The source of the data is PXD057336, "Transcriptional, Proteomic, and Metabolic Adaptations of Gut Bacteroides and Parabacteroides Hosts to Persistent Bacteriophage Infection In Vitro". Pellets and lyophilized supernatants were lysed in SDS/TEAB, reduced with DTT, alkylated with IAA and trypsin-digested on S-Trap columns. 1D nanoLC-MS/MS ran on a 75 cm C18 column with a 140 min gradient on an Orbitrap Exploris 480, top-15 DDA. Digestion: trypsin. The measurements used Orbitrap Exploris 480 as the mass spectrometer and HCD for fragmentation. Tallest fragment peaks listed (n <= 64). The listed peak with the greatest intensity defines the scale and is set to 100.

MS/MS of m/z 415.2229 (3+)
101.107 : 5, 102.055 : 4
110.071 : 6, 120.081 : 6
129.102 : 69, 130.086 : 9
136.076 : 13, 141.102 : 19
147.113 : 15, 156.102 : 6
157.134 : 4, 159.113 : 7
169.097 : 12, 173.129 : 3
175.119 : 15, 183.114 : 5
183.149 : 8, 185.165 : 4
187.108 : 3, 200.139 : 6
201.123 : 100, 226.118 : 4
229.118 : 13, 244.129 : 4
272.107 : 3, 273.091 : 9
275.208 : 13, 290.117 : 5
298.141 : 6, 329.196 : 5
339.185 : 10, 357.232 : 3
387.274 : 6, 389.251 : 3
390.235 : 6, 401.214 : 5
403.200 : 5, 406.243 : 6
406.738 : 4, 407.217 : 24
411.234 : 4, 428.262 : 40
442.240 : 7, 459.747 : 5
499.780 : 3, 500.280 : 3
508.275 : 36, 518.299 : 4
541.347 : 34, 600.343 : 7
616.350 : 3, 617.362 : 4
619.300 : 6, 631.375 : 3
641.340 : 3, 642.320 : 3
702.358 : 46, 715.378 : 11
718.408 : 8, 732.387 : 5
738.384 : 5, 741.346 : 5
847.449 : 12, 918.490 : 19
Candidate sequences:
1. DIPAETNIDKK (prob. 0.99)
Elemental formula: C53H90N14O20
Share of listed intensity explained: 47%
Bond coverage: 9 of 10
Order not shown by the fragments: D1-I2
Fragment assignments:
147.113  y1
275.208  y2
390.235  y3
617.362  y5
718.408  y6
847.449  y7
918.490  y8
459.747  y8²⁺
508.275  y9²⁺
339.185  y9³⁺
229.118  b2
741.346  b7
129.102  y1-H2O
130.086  y1-NH3
187.108  y3-NH3²⁺
201.123  a2
298.141  int. PAE
101.107  Imm-K
102.055  Imm-E